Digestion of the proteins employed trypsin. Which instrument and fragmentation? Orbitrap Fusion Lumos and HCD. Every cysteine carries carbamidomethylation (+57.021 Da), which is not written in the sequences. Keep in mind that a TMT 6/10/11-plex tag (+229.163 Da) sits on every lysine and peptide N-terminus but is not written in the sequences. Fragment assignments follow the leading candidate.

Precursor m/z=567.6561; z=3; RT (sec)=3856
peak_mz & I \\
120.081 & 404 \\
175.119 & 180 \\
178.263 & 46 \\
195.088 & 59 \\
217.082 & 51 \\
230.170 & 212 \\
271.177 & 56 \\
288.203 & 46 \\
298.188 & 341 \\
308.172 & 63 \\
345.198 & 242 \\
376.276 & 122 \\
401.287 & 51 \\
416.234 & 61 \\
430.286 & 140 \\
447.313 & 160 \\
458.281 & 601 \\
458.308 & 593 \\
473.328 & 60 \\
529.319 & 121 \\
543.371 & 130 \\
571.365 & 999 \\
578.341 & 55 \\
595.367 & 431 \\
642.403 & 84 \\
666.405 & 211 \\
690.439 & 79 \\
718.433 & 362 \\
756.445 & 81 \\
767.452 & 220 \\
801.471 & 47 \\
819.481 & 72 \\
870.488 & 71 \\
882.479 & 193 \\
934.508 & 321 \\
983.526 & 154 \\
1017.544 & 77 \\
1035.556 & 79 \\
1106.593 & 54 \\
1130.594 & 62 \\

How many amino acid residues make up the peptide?
It has 13 residues.

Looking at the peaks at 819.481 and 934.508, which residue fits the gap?
They sit 115.027 apart, and that matches aspartate (D) (residue mass 115.027).

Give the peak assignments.
y1	175.119
y2	288.203
y3	401.287
y4	458.308
y5	595.367
y5^2	298.188
y6	666.405
y7	767.452
y8	882.479
y9	983.526
y10	1130.594
b1	345.198
b2	458.281
b3	571.365
b4	718.433
b5	819.481
b6	934.508
b7	1035.556
b8	1106.593
y2-17	271.177
y5-17	578.341
b5-18	801.471
b7-18	1017.544
a2	430.286
a3	543.371
a4	690.439
internal HG	195.088
internal TD	217.082
internal HGL	308.172
immonium F	120.081
tag ion	230.170

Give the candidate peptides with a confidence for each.
DLLFTDTAHGLLR
Estimated confidence: 0.99
Probably mixed in: ADLINNLGTIAK/3 at m/z 567.68, with y1 376.276, b2 416.234, y2 447.313, b3 529.319, b4 642.403, b5 756.445, b6 870.488